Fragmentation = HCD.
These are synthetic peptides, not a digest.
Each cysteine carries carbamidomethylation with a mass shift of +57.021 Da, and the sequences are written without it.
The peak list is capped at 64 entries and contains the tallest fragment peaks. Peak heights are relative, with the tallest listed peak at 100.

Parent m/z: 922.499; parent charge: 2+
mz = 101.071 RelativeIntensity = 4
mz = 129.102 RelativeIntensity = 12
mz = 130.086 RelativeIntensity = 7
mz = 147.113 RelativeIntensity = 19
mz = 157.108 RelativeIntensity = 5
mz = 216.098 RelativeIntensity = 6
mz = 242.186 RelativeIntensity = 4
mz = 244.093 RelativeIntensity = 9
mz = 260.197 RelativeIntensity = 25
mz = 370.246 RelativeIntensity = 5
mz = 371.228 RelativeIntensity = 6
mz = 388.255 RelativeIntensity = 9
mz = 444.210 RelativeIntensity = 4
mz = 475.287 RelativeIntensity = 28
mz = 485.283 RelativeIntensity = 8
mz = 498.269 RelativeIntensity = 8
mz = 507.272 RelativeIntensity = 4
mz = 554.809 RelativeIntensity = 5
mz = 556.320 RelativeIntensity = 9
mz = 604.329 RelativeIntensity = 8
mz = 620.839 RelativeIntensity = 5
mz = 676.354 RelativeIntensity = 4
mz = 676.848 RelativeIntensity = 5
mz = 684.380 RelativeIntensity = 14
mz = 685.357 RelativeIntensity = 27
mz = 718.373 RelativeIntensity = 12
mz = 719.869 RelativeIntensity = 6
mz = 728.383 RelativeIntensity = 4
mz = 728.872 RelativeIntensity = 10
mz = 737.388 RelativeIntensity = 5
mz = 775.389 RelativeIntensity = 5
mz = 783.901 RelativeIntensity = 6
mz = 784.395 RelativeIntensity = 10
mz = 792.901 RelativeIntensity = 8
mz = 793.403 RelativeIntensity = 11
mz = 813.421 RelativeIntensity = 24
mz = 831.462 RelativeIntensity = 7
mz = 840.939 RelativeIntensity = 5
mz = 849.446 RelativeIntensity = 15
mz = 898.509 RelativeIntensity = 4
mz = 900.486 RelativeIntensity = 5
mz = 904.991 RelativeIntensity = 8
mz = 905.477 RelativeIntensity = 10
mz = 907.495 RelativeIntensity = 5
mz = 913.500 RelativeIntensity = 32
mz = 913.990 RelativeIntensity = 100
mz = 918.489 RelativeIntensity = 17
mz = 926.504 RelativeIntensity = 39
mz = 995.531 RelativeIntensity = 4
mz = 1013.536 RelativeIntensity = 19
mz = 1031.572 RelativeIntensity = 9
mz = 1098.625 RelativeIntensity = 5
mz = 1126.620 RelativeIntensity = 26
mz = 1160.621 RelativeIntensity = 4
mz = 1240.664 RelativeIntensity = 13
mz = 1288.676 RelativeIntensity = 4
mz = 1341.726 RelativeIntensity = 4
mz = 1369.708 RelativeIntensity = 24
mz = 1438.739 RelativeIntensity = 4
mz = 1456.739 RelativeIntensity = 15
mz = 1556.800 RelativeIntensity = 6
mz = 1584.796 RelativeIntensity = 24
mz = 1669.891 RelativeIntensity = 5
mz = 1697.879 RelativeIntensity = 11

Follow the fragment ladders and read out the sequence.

For precursor m/z 922.499 and charge 2+: neutral mass 1842.983 Da.

y series (read from the C-terminus; start 19.018, water plus a proton):
y1 147.113: +128.095 = K
y2 260.197: +113.084 = L/I
y3 388.255: +128.058 = Q
y4 475.287: +87.032 = S
y5 604.329: +129.042 = E
y6 718.373: +114.044 = N
y7 831.462: +113.089 = L/I
y8 918.489: +87.027 = S
y9 1031.572: +113.083 = L/I
y10 1160.621: +129.049 = E
y11 1288.676: +128.055 = Q
Gap from the last y ion to MH+: 555.31 = residues left unassigned

With a proton (1.007) as the starting point, the b ladder from the N-terminus reads:
b 485.283: +484.276 = residues left unassigned
b 556.320: +71.037 = A
b 684.380: +128.060 = Q
b 813.421: +129.041 = E
b 926.504: +113.083 = L/I
b 1013.536: +87.032 = S
b 1126.620: +113.084 = L/I
b 1240.664: +114.044 = N
b 1369.708: +129.044 = E
b 1456.739: +87.031 = S
b 1584.796: +128.057 = Q
b 1697.879: +113.083 = L/I
From: last b ion; to: whole peptide (MH+ - H2O); difference: 128.10 = K

Partial sequence: [484.276 Da]AQELSLNESQLK. Read L as L or I.

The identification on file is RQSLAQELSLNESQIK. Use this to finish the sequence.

The gap of 484.276 is RQSL, calculated 484.276.
Whole peptide: calculated 1842.980 Da, measured 1842.983.

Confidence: firm, 99%
Labelled peaks:
  101.071 immonium Q
  129.102 y1-H2O
  130.086 y1-NH3
  147.113 y1
  216.098 internal-QS
  242.186 y2-H2O
  244.093 internal-NE
  260.197 y2
  370.246 y3-H2O
  371.228 y3-NH3
  388.255 y3
  444.210 internal-SLNE
  475.287 y4
  485.283 b4
  498.269 b9-H2O²⁺
  507.272 b9²⁺
  554.809 b10-H2O²⁺
  556.320 b5
  604.329 y5
  620.839 b11²⁺
  676.354 b12-H2O²⁺
  676.848 b12-NH3²⁺
  684.380 b6
  685.357 b12²⁺
  718.373 y6
  719.869 b13-H2O²⁺
  728.383 y13-NH3²⁺
  728.872 b13²⁺
  783.901 b14-H2O²⁺
  784.395 b14-NH3²⁺
  792.901 b14²⁺
  793.403 b14²⁺ iso1
  813.421 b7
  831.462 y7
  849.446 b15²⁺
  898.509 a8
  900.486 y8-H2O
  913.500 precursor-H2O²⁺
  913.990 precursor-NH3²⁺
  918.489 y8
  926.504 b8
  995.531 b9-H2O
  1013.536 b9
  1031.572 y9
  1098.625 a10
  1126.620 b10
  1160.621 y10
  1240.664 b11
  1288.676 y11
  1369.708 b12
  1438.739 b13-H2O
  1456.739 b13
  1556.800 a14
  1584.796 b14
  1669.891 a15
  1697.879 b15